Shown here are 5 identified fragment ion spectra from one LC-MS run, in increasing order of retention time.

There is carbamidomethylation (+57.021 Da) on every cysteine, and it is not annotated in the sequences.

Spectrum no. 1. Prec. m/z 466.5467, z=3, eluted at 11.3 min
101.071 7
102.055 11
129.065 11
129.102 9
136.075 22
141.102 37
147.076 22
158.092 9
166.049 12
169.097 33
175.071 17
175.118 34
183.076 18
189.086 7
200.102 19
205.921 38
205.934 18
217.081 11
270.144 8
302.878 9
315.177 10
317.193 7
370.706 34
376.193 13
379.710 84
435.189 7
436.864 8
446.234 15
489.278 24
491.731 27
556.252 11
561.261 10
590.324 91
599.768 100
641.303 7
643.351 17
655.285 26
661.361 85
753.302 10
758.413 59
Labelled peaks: 175.118 y1+, 317.193 y3+, 446.234 y4+, 435.189 y9++, 491.731 y10++, 556.252 y11++, 599.768 y12++, 200.102 b2+, 158.092 y1-NH3+, 655.285 y13-NH3++, 183.076 b2-NH3+, 101.071 immonium Q, 102.055 immonium E
Proposed peptide: AQSELSGAADEAAR plus a sodium ion in place of a proton (+21.982 Da), site not determined
Confidence in the match: fairly confident, 90%
Measured neutral mass: 1396.618 Da

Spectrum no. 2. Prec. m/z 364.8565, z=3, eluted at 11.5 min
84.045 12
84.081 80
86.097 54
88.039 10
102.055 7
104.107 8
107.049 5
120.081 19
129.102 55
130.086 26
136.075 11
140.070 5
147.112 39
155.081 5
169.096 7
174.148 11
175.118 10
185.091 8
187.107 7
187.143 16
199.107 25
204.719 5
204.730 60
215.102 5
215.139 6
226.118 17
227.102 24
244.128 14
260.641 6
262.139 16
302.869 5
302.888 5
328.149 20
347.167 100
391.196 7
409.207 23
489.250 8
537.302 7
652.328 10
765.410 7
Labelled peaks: 147.112 y1+, 262.139 y2+, 409.207 y3+, 537.302 y4+, 652.328 y5+, 765.410 y6+, 227.102 b2+, 328.149 b3+, 129.102 y1-H2O+, 130.086 y1-NH3+, 244.128 y2-H2O+, 391.196 y3-H2O+, 260.641 y4-NH3++, 489.250 y8-H2O++, 199.107 a2+, 84.045 immonium E-H2O, 84.081 immonium K-NH3, 86.097 immonium L/I, 88.039 immonium D, 102.055 immonium E, 120.081 immonium F
Proposed peptide: PETLDKFDK
Confidence in the match: confident, 99%
Matched intensity: 61%; Backbone bonds with an ion: 7 of 8; Measured neutral mass: 1091.548 Da

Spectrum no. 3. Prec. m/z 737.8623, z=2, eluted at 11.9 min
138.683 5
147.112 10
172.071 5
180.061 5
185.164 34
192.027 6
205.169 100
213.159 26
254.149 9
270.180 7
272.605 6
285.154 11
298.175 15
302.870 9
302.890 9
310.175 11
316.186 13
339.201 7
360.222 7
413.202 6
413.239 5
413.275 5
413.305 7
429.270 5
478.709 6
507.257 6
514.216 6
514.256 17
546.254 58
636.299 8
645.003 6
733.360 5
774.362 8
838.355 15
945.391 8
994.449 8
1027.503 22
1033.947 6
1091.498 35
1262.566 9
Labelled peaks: 147.112 y1+, 360.222 y3+, 507.257 y4+, 636.299 y5+, 838.355 y7+, 994.449 y8+, 1091.498 y9+, 546.254 y9++, 1262.566 y11+, 213.159 b2+, 270.180 b3+, 774.362 y7-CH4SO+, 1027.503 y9-CH4SO+, 514.256 y9-CH4SO++, 185.164 a2+, 172.071 int. GN, 254.149 int. PK[Formyl], 285.154 int. LGN
Proposed peptide: VLGNPK[Formyl]SDEM[Oxidation]NVK
Confidence in the match: fairly confident, 90%
Matched intensity: 54%; Backbone bonds with an ion: 9 of 12; Measured neutral mass: 1473.710 Da

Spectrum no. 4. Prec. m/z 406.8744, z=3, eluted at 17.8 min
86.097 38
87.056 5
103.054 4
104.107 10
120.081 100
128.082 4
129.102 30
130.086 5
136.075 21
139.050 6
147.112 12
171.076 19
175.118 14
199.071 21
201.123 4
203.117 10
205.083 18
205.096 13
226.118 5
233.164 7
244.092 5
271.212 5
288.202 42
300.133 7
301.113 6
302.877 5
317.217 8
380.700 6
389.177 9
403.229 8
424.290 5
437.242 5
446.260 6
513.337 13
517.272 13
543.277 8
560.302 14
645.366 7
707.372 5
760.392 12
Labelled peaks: 175.118 y1+, 288.202 y2+, 403.229 y3+, 517.272 y4+, 645.366 y5+, 760.392 y6+, 380.700 y6++, 437.242 y7++, 199.071 b2+, 171.076 a2+, 205.096 int. GF, 86.097 immonium L/I, 87.056 immonium N, 120.081 immonium F
Proposed peptide: [Delta:H(2)C(2)]-DGFIDKNDLR
Confidence in the match: fairly confident, 85%
Matched intensity: 56%; Backbone bonds with an ion: 8 of 9; Measured neutral mass: 1217.601 Da

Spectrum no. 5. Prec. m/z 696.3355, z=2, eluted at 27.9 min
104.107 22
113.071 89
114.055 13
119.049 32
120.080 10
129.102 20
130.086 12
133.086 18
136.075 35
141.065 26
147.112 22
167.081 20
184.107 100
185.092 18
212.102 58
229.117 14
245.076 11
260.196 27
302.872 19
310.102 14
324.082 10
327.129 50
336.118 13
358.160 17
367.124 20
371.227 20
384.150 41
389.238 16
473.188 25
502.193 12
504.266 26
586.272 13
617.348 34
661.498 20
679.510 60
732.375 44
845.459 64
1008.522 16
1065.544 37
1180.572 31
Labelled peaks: 147.112 y1+, 260.196 y2+, 389.238 y3+, 504.266 y4+, 617.348 y5+, 732.375 y6+, 845.459 y7+, 1008.522 y8+, 1065.544 y9+, 1180.572 y10+, 141.065 b1+, 212.102 b2+, 327.129 b3+, 384.150 b4+, 129.102 y1-H2O+, 130.086 y1-NH3+, 371.227 y3-H2O+, 310.102 b3-NH3+, 367.124 b4-NH3+, 113.071 a1+, 184.107 a2+, 229.117 int. ID, 245.076 int. DE, 336.118 int. DGY, 358.160 int. LDE, 473.188 int. DLDE, 136.075 immonium Y
Proposed peptide: [Delta:H(2)C(2)]-NADGYIDLDELK
Confidence in the match: fairly confident, 85%
Matched intensity: 77%; Backbone bonds with an ion: 11 of 11; Measured neutral mass: 1390.656 Da

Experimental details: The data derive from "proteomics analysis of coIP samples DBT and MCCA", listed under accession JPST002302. The sample was prepared from Mus musculus. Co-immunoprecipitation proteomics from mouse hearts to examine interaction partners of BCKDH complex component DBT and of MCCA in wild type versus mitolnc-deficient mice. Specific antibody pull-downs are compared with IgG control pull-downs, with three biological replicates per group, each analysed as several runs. Peptides were produced with trypsin as the protease. How were the spectra acquired? On Q Exactive, using HCD.